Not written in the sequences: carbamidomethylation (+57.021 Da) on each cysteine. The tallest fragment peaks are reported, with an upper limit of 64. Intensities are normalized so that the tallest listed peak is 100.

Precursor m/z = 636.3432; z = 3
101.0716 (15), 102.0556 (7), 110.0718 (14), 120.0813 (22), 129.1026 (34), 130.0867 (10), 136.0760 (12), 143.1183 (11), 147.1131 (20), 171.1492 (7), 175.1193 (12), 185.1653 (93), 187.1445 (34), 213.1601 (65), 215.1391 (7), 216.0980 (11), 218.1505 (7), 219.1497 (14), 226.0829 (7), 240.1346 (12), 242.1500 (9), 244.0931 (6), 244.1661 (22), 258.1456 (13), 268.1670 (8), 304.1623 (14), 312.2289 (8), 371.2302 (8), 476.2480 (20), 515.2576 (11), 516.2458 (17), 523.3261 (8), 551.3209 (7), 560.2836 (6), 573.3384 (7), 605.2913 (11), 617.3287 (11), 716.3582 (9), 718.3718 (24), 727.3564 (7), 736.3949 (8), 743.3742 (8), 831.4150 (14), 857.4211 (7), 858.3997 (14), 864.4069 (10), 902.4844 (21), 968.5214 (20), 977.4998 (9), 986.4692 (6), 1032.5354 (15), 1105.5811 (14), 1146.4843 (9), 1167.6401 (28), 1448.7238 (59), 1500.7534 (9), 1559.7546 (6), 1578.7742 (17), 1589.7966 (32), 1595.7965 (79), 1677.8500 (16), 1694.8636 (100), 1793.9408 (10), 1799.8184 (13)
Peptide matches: {"IVVFSQQHHILESNQK": 0.99}
Calculated mass: 1906.0061 Da
Precursor error: +0.9 ppm
Bonds covered: 10 of 15
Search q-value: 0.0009
Taxon: Trypanosoma brucei
Observed mass: 1906.008 Da
Residues the ladder does not order: S5-Q7, H9-I10, S13-Q15
Peak identities:
mz,ion
1694.8636,y14
185.1653,a2
1595.7965,y13
213.1601,b2
1448.7238,y12
129.1026,y1-H2O
718.3718,y6
120.0813,immonium F
968.5214,y8
147.1131,y1
476.2480,y4
1578.7742,y13-NH3
1677.8500,y14-NH3
101.0716,immonium Q
110.0718,immonium H
1105.5811,y9
258.1456,y2-NH3
605.2913,y5
216.0980,SQ internal
130.0867,y1-NH3
1793.9408,y15
716.3582,y12-NH3²⁺
312.2289,b3
102.0556,immonium E

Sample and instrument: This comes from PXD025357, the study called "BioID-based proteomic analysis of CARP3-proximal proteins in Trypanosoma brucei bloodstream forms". The biological material was derived from Trypanosoma brucei. Sample details: material: cells; time: bloodstream form. Protease used: trypsin. Which instrument? Q Exactive. The software merged each recognised isotope cluster into one peak at charge 1.